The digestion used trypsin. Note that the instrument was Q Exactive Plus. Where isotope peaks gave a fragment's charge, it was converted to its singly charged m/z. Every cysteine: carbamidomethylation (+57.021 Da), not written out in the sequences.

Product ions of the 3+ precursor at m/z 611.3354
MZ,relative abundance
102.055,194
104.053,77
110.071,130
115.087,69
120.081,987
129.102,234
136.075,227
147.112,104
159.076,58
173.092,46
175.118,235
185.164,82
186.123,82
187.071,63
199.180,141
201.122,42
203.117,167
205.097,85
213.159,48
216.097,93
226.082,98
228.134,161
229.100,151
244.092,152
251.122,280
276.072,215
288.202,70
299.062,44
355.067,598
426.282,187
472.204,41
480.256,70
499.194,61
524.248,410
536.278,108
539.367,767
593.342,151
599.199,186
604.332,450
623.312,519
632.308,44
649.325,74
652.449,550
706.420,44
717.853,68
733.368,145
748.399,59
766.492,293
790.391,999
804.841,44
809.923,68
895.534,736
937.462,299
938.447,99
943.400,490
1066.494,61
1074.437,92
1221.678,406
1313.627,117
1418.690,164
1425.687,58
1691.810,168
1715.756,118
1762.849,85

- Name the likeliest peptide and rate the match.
  - RVAVILNEFGEGSALEK: 0.99

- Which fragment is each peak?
  147.112 [y1] | 604.332 [y6] | 733.368 [y7] | 790.391 [y8] | 937.462 [y9] | 1066.494 [y10] | 426.282 [b4] | 539.367 [b5] | 652.449 [b6] | 766.492 [b7] | 895.534 [b8] | 129.102 [y1-H2O] | 120.081 [b2-NH3++] | 159.076 [int SA] | 185.164 [int VI-CO] | 187.071 [int GE] | 205.097 [int FG] | 213.159 [int VI] | 216.097 [int GSA] | 226.082 [int NE-H2O] | 228.134 [int LN] | 244.092 [int NE] | 102.055 [Imm-E]

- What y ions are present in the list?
  y1, y6, y7, y8, y9 and y10.

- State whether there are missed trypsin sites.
  1: after R1.

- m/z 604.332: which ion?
  The signal at m/z 604.332 is annotated y6: the last 6 residues (GSALEK), charge 1+.

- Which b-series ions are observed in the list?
  b4, b5, b6, b7 and b8.